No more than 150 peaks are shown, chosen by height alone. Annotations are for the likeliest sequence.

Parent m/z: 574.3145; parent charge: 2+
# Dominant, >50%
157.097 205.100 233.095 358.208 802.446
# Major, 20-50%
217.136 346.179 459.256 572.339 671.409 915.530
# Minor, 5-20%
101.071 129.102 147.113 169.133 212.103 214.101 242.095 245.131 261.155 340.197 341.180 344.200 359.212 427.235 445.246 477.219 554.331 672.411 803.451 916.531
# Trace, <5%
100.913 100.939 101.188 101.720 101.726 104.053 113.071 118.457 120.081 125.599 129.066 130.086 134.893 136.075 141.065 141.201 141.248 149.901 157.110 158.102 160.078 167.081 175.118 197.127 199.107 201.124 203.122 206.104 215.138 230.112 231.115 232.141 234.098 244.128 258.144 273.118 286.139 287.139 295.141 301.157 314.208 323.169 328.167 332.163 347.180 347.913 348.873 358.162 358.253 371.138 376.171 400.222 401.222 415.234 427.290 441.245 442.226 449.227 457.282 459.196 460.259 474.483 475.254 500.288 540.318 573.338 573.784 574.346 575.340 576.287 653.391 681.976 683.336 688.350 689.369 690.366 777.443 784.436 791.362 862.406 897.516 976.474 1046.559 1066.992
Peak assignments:
b2	233.10
a2	205.10
y3	358.21
y7	802.45
y8	915.53
y6	671.41
y4	459.26
b3	346.18
internal MI-CO	217.14
y5	572.34
internal MI	245.13
y7 13C	803.45
y1-H2O	129.10
internal PN	212.10
y2	261.16
y3-NH3	341.18
y8 13C	916.53
y5-H2O	554.33
internal IMV	344.20
y3 13C	359.21
y6 13C	672.41
y1	147.11
internal MVLT	445.25
b4	477.22
y3-H2O	340.20
y4-H2O	441.25
internal MV-CO	203.12
y5 13C	573.34
M immonium	104.05
b6	689.37
internal LT	215.14
y1-NH3	130.09
internal MV	231.12
b5	576.29
a2 13C	206.10
y7-H2O	784.44
b3-H2O	328.17
b2 13C	234.10
y4 13C	460.26
y6-H2O	653.39
y8-H2O	897.52
internal TP	199.11
y4-NH3	442.23
internal VLT	314.21
internal IMVL	457.28
internal MIM	376.17
y2-NH3	244.13
y5 13C2	574.35
internal LT-H2O	197.13
a4	449.23
b3 13C	347.18
ID: TMIMVLTPNK
Confidence: 0.99
Chemical formula: C50H90N12O14S2
Calculated monoisotopic mass: 1146.6141 Da
Bond coverage: 8 of 9
Source protein: Translation initiation factor IF-3 (AXG93_3857s1270, A0A176W3B0)
Residues: 268-277
Protein's organism: Marchantia polymorpha
Precursor neutral mass: 1146.614 Da

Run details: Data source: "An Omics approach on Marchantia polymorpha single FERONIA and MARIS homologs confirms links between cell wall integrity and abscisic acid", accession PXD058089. Taxonomy: Marchantia polymorpha. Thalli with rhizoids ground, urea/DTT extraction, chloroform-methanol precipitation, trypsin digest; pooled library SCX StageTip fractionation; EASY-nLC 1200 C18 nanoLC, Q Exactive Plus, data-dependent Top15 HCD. The sample: run type: fraction series; material: thallus with rhizoids; pooled conditions: Tak-1, Tak-2, Mpfer-1, Mpmri-1; extract: strong cation exchange fractionation; fraction: SCX fraction 7. Cleavage enzyme: trypsin. The peptide ions were fragmented by HCD; the mass spectrometer was Q Exactive Plus.